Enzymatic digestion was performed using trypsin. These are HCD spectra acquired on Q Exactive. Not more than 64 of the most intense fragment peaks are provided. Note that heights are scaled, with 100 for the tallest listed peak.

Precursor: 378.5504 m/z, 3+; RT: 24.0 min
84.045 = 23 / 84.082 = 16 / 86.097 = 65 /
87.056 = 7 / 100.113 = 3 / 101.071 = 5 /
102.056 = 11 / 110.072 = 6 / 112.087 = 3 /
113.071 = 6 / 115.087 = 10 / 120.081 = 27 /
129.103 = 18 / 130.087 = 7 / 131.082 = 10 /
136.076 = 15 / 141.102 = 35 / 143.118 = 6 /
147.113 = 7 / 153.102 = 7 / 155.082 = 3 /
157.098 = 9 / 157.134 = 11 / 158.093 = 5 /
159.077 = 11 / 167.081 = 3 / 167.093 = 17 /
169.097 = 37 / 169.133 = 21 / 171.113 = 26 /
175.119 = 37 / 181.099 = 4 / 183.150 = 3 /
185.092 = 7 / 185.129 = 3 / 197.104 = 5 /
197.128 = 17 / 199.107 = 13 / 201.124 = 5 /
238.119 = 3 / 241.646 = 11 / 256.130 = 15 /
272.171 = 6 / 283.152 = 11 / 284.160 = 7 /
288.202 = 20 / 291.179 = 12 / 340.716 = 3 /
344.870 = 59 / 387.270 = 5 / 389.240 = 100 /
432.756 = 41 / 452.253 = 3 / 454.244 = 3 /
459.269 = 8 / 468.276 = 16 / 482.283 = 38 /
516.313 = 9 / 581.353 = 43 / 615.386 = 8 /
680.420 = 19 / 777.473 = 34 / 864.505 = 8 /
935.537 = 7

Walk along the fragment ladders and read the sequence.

Since the precursor at m/z 378.5504 has charge 3+, its neutral mass is 1132.629 Da.

Series: y; read from: C-terminus; start: water plus a proton (19.018):
y1 175.119: +156.101 = R
y2 288.202: +113.083 = L/I
y3 482.283: +194.081 = H(+57.02)
y4 581.353: +99.070 = V
y5 680.420: +99.067 = V
y6 777.473: +97.053 = P
y7 864.505: +87.032 = S
y8 935.537: +71.032 = A
Gap between the last y ion and the whole peptide (MH+): 198.10 = a gap (could be P + T, in either order)

These steps get as far as [gap 198.10]ASPVVH(cam)LR, leaving the gaps open. L is written for L/I.

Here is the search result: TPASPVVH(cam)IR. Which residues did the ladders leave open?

TP accounts for the 198.10 gap (calc. 198.100).
Total: 1132.635 Da calculated, 1132.629 Da from the precursor.

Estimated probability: 90%
Peak annotations: 389.240 y6++; 86.097 Imm-L/I; 344.870 y9+++; 581.353 y4; 432.756 y7++; 482.283 y3; 175.119 y1; 169.097 int. PA; 141.102 int. PA-CO; 777.473 y6; 171.113 a2; 169.133 int. PV-CO; 288.202 y2; 680.420 y5; 197.128 int. PV; 468.276 y8++; 256.130 int. PAS; 199.107 b2; 291.179 y4++; 241.646 y3++; 159.077 int. AS; 131.082 int. AS-CO; 157.098 int. SP-CO; 459.269 y8-H2O++; 864.505 y7; 284.160 int. SPV; 185.092 int. SP; 935.537 y8; 110.072 Imm-H; 158.093 y1-NH3; 181.099 b2-H2O; 112.087 Imm-R-NH3; 167.081 int. SP-H2O; 238.119 int. PAS-H2O; 340.716 y5++; 452.253 int. PASPV